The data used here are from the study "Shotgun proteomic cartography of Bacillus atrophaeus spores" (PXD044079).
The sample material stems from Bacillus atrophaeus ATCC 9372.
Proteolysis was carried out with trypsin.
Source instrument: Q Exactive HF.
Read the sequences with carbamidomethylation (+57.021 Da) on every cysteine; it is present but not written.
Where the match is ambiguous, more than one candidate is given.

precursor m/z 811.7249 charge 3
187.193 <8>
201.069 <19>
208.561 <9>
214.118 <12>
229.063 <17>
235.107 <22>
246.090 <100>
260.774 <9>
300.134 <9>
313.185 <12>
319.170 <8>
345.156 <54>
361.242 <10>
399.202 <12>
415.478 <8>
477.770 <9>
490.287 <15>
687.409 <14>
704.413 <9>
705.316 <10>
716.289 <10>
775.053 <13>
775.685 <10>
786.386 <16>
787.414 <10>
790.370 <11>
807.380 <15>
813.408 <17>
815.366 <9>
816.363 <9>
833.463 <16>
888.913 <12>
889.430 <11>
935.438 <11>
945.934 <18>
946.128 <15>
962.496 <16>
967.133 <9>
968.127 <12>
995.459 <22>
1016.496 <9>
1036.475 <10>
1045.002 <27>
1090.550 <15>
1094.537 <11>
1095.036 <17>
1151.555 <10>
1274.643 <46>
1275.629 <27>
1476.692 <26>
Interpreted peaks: y3 +TIK = 361.24, y4 +E = 490.29, y6 +TI = 704.41, y7 +E = 833.46, y8 +E = 962.50, y10 +GA = 1090.55, y12 +PS = 1274.64, y14 +SD = 1476.69, y15^2+ +H = 807.38, y16^2+ +Y = 888.91, y17^2+ +N = 945.93, y18^2+ +V = 995.46, y19^2+ +V = 1045.00, y20^2+ +V = 1094.54, y21^2+ +N = 1151.56, b2 +MN = 246.09, b3 +V = 345.16, y9-NH3 = 1016.50, y19-NH3^2+ = 1036.48, b2-NH3 = 229.06, internal NV = 214.12, internal NVV = 313.19, y20^2+ M+1 = 1095.04
Peptide: MNVVVNYHSDPSGAEETIETIK (prob. 0.99)
Modifications: none
Elemental formula: C104H165N27O38S
Theoretical neutral mass: 2432.1530 Da
Backbone bonds with an ion: 15 of 21
From protein: Dehydrogenase (BATR1942_20045, A0ABN3ZFS9)
Precursor neutral mass: 2432.153 Da
Order taken from the database: S9-D10, P11-S12, G13-A14, T17-I18, T20-K22